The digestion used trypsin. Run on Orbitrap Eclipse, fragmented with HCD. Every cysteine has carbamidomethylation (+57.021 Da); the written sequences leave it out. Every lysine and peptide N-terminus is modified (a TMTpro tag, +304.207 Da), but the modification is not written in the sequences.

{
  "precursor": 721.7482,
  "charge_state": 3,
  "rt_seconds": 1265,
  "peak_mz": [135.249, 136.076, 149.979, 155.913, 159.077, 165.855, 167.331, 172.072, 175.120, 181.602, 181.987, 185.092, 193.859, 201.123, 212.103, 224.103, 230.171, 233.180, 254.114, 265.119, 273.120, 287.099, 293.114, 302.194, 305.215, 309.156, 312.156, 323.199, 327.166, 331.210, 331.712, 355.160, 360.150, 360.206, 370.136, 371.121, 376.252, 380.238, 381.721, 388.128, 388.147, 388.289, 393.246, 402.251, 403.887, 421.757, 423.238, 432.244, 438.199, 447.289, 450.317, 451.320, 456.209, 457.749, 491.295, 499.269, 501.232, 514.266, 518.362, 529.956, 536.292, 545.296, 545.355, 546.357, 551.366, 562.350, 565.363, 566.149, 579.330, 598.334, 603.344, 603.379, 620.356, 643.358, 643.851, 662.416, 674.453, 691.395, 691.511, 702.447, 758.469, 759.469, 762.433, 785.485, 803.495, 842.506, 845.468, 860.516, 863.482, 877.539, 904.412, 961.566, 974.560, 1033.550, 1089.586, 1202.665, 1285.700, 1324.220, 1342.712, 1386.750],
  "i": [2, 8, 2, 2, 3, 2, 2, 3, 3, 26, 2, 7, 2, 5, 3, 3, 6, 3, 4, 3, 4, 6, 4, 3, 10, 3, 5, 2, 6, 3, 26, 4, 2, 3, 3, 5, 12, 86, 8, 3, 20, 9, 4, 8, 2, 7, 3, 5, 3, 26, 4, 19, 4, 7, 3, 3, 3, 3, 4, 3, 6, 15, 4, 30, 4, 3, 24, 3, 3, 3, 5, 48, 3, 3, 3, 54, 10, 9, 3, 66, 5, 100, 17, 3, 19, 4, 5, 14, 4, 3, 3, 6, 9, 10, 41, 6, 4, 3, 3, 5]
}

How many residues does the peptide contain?
Its length is 16 residues.

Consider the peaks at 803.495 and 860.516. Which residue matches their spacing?
Gap 57.021: glycine (G), residue mass 57.021.

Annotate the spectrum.
451.32 is y1, 565.36 is y2, 662.42 is y3, 331.71 is y3++, 759.47 is y4, 380.24 is y4++, 961.57 is y6, 376.25 is b1, 447.29 is b2, 546.36 is b3, 603.38 is b4, 702.45 is b5, 803.50 is b6, 860.52 is b7, 974.56 is b8, 1089.59 is b9, 1202.67 is b10, 323.20 is y3-NH3++, 421.76 is y5-H2O++, 643.36 is y9-H2O++, 643.85 is y9-NH3++, 785.49 is b6-H2O, 842.51 is b7-H2O, 1285.70 is b11-H2O, 1386.75 is b12-H2O, 518.36 is a3, 674.45 is a5, 159.08 is internal TG, 172.07 is internal GN, 201.12 is internal VT, 212.10 is internal PN, 273.12 is internal TGN, 287.10 is internal GND, 309.16 is internal PPN, 388.15 is internal TGND, 305.22 is cleaved tag

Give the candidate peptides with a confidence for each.
  AAVGVTGNDITTPPNK (confidence 0.99)

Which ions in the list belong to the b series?
b1, b2, b3, b4, b5, b6, b7, b8, b9 and b10.

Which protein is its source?
Microtubule-associated protein 4 (Map4, P27546), residues 647 to 662.

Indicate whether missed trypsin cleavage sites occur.
Missed sites: 0.